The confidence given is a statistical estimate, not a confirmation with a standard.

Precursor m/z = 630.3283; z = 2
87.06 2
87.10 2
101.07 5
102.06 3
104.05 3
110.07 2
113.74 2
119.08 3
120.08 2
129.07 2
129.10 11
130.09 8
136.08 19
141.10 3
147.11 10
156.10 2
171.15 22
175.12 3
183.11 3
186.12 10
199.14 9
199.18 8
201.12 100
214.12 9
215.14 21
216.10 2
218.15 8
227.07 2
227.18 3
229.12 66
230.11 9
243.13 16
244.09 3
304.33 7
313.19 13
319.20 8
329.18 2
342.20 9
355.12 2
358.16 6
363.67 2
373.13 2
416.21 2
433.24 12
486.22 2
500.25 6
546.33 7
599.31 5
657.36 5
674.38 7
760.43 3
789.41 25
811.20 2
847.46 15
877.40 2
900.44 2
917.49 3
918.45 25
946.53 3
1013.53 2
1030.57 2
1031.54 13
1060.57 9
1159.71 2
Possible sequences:
#1 DLLEDQLNTAK (0.99)
Chemical formula: C53H90N14O21
Error: +1.2 ppm
Explained intensity: 68%
Backbone bonds with an ion: 9 of 10
Peak assignments:
mz,ion
87.06,imm(N)
101.07,imm(Q)
102.06,imm(E)
129.10,y1-H2O
130.09,y1-NH3
147.11,y1
199.18,LL-CO internal
201.12,a2
215.14,LE-CO internal
216.10,NT internal
218.15,y2
227.18,LL internal
229.12,b2
243.13,LE internal
244.09,DQ internal
319.20,y3
329.18,y6-NH3(2+)
342.20,b3
355.12,EDQ-H2O internal
358.16,LED internal
373.13,EDQ internal
416.21,y4-NH3
433.24,y4
486.22,LEDQ internal
546.33,y5
657.36,y6-NH3
674.38,y6
789.41,y7
900.44,y8-H2O
918.45,y8
1013.53,y9-H2O
1031.54,y9

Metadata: Digestion was done with trypsin. Acquisition was done on Q Exactive.